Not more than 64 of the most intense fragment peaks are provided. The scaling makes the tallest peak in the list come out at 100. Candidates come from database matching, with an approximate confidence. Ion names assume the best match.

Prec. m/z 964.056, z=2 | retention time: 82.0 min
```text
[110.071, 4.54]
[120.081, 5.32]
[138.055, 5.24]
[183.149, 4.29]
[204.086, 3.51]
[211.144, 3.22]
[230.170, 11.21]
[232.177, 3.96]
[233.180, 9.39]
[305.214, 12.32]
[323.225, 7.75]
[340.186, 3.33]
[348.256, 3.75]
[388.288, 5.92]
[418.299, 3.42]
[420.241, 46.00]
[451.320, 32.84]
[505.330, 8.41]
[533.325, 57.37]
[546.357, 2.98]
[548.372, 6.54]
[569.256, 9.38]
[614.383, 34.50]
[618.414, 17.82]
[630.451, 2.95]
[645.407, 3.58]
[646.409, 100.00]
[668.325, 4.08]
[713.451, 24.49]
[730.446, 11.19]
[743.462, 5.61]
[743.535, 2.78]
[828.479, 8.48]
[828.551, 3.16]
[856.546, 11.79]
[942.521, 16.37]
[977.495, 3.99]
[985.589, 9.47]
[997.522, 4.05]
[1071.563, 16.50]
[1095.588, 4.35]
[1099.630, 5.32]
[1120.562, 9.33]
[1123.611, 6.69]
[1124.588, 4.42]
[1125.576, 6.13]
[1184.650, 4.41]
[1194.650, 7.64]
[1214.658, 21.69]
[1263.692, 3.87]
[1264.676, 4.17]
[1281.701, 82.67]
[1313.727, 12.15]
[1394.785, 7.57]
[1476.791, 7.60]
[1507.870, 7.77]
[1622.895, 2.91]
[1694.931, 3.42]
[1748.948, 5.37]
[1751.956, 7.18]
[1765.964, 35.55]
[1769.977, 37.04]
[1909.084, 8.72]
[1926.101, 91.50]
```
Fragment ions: 451.320 (y(1)), 614.383 (y(2)), 713.451 (y(3)), 828.479 (y(4)), 942.521 (y(5)), 1071.563 (y(6)), 1184.650 (y(7)), 1281.701 (y(8)), 1394.785 (y(9)), 1507.870 (y(10)), 420.241 (b(1)), 533.325 (b(2)), 646.409 (b(3)), 743.462 (b(4)), 856.546 (b(5)), 985.589 (b(6)), 1099.630 (b(7)), 1214.658 (b(8)), 1313.727 (b(9)), 1476.791 (b(10)), 1263.692 (y(8)-H2O), 1264.676 (y(8)-NH3), 505.330 (a(2)), 618.414 (a(3)), 828.551 (a(5)), 183.149 (internal LP-CO), 211.144 (internal LP), 340.186 (internal PIE), 569.256 (internal PIEND), 668.325 (internal PIENDV), 305.214 (intact tag)
Top candidate: [+304.2071]-DLLPIENDVYK[+304.2071]
How sure: 0.99
Formula: C76[13C]14H145N15[15N]4O26
Protein match: Syntaxin-binding protein 1 (Stxbp1, P61765)
Stretches of unproven order: none

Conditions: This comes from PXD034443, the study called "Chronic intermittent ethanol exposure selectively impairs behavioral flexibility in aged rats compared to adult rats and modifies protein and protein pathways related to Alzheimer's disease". Sampled organism(s): Rattus norvegicus. Sample conditions: material: hippocampus; time: aged (70 weeks old at start); tmt mix: ethanol gavage and water gavage rats; fraction: 23. Protein cleavage by trypsin. Source instrument: Q Exactive HF.